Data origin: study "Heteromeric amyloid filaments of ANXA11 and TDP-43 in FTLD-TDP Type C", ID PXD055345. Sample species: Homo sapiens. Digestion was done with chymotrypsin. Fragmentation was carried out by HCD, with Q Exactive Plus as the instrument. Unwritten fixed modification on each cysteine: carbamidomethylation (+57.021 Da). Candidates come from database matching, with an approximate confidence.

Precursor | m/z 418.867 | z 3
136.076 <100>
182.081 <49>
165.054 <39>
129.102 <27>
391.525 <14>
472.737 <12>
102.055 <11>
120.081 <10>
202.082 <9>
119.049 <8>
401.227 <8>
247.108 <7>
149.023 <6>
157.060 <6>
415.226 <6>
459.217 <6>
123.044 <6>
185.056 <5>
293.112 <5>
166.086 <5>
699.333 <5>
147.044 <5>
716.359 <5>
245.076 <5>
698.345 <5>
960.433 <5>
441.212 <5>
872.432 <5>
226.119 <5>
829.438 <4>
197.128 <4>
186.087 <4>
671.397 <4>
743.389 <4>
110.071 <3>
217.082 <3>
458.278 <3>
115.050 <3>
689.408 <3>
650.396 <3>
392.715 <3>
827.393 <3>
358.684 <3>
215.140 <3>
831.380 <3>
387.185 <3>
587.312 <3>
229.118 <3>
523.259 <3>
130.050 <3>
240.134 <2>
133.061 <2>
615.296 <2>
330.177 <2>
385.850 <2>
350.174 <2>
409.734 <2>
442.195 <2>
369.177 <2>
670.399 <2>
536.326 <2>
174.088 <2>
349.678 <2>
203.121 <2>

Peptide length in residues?
10 residues long.

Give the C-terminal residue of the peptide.
Y = tyrosine.

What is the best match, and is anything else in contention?
SNKEKEIDEY (99%)

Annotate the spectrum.
136.076  imm(Y)
182.081  y1
472.737  b8++
102.055  imm(E)
202.082  b2
415.226  b7++
459.217  b4
185.056  b2-NH3
293.112  y2-H2O
699.333  b6-NH3
716.359  b6
245.076  int DE
698.345  b6-H2O
441.212  b4-H2O
829.438  b7
217.082  int DE-CO
358.684  b6++
387.185  int EKE
587.312  b5
229.118  int ID
330.177  b3
350.174  b6-NH3++
442.195  b4-NH3
369.177  int EKE-H2O
174.088  a2
349.678  b6-H2O++

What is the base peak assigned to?
m/z 136.076 is labelled imm(Y), which refers to the immonium ion of tyrosine.

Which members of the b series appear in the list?
b2, b3, b4, b5, b6, b7 and b8.

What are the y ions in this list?
y1.

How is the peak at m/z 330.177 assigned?
It is b3 at m/z 330.177: the first 3 residues (SNK), charge 1+.